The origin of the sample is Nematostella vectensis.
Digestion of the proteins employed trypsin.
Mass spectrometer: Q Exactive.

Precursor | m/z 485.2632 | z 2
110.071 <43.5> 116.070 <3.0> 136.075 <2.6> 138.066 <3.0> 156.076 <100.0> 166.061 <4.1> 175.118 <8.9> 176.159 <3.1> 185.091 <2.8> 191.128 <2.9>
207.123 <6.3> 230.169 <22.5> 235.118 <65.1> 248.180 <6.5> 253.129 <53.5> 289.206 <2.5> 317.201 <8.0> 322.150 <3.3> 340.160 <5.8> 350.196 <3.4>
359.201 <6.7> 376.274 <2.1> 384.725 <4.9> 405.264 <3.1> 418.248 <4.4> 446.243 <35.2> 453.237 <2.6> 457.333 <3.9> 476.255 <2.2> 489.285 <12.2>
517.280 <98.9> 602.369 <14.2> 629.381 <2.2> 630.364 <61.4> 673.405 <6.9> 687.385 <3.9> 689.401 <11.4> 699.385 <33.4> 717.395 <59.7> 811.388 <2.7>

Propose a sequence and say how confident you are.
  (+229.16)-SEAISPH, 0.99

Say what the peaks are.
156.076 (y_1); 517.280 (b_3); 235.118 (y_2-H2O); 630.364 (b_4); 717.395 (b_5); 253.129 (y_2); 110.071 (imm H); 446.243 (b_2); 699.385 (b_5-H2O); 230.169 (tag ion); 602.369 (a_4); 489.285 (a_3); 689.401 (a_5); 317.201 (b_1); 340.160 (y_3); 418.248 (a_2); 322.150 (y_3-H2O); 138.066 (y_1-H2O); 185.091 (SP internal); 289.206 (a_1); 476.255 (parent-H2O 2+)

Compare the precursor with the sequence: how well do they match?
The mass error is -1.2 ppm, as the calculated m/z is 485.2638.

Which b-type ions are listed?
b1, b2, b3, b4 and b5.